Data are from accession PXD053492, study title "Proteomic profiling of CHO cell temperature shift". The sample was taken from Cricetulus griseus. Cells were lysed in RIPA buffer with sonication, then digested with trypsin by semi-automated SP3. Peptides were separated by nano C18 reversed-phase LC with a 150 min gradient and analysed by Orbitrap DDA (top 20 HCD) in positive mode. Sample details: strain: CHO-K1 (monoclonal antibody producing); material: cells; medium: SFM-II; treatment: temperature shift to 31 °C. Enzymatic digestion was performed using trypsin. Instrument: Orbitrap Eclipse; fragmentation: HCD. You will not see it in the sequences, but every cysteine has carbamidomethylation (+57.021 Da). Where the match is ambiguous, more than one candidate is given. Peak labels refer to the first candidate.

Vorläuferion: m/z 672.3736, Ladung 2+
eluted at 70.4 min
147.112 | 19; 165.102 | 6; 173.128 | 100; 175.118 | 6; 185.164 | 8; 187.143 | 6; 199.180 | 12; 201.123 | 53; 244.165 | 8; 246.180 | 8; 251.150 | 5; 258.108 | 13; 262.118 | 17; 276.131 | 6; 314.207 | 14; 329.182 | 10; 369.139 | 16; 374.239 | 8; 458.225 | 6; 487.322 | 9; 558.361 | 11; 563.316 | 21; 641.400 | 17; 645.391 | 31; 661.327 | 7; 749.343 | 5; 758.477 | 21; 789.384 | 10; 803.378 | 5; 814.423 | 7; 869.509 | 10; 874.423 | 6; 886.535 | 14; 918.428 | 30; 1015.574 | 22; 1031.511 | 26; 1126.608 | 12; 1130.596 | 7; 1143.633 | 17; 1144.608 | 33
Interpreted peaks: 173.128 (a2), 201.123 (b2), 645.391 (y6), 1015.574 (y9), 758.477 (y7), 563.316 (y10-H2O²⁺), 147.112 (y1), 1143.633 (y10), 886.535 (y8), 258.108 (int QE), 1126.608 (y10-NH3), 558.361 (y5), 869.509 (y8-NH3), 329.182 (b3), 487.322 (y4), 374.239 (y3), 246.180 (y2), 458.225 (b4)
Plausible peptides:
- TVQEQLSALQVK - confident
Elemental formula: C58H102N16O20; Monoisotopic mass: 1342.7456 Da; Mass error: -9.7 ppm; Backbone bonds with an ion: 10 of 11
Probably co-isolated: TVIIEQSWGSPK/2 at m/z 672.86, with 244.165 (y2), 314.207 (b3), 661.327 (y6), 789.384 (y7), 918.428 (y8), 1031.511 (y9)